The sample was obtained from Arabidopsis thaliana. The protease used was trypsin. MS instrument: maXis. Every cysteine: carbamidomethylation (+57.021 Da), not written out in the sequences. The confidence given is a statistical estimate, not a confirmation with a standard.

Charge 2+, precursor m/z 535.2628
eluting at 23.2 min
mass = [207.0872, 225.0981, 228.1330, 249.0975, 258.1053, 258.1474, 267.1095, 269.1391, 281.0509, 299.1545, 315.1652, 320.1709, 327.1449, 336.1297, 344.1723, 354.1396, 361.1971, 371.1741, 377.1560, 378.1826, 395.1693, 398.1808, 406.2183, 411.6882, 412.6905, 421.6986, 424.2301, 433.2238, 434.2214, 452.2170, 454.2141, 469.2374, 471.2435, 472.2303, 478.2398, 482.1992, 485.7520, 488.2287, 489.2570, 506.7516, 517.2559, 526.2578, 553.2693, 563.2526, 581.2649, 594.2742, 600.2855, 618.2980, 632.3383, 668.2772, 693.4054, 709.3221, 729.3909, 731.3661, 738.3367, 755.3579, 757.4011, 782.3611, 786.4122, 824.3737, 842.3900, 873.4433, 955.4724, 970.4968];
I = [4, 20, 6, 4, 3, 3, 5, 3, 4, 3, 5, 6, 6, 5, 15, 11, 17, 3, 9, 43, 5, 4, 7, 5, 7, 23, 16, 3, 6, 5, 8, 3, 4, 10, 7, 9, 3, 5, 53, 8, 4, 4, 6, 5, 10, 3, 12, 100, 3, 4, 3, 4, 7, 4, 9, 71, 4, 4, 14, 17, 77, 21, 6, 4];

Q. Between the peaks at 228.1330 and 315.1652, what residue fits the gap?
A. Gap: 87.0322 | Match: serine (S) | Residue mass: 87.0320

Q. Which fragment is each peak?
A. y2 +WR = 361.1971 | y3 +Q = 489.2570 | y4 +E = 618.2980 | y5 +H = 755.3579 | y5 2+ = 378.1826 | y6 +S = 842.3900 | y6 2+ = 421.6986 | y7 +L = 955.4724 | y7 2+ = 478.2398 | y8 2+ +G = 506.7516 | b3 +GGL = 228.1330 | b4 +S = 315.1652 | b6 +HE = 581.2649 | b7 +Q = 709.3221 | y2-NH3 = 344.1723 | y3-H2O = 471.2435 | y3-NH3 = 472.2303 | y4-H2O = 600.2855 | y5-NH3 = 738.3367 | y6-H2O = 824.3737 | y6-H2O 2+ = 412.6905 | y7-H2O 2+ = 469.2374 | b6-H2O = 563.2526 | a6 = 553.2693 | prec-H2O 2+ = 526.2578 | int SH-H2O = 207.0872 | int SH = 225.0981 | int HE-H2O = 249.0975 | int EQ = 258.1053 | int HE = 267.1095 | int SHE-H2O = 336.1297 | int SHE = 354.1396 | int HEQ-H2O = 377.1560 | int HEQ = 395.1693 | int SHEQ = 482.1992

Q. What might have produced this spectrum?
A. GGLSHEQWR, 99%

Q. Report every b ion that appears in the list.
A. b3, b4, b6 and b7.

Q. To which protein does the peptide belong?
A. DNA damage-binding protein 1a (DDB1A, Q9M0V3), residues 1024 to 1032; it is shared, with other genes numbering 4.

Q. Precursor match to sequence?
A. The theoretical m/z is 535.2623, which gives an error of +0.9 ppm.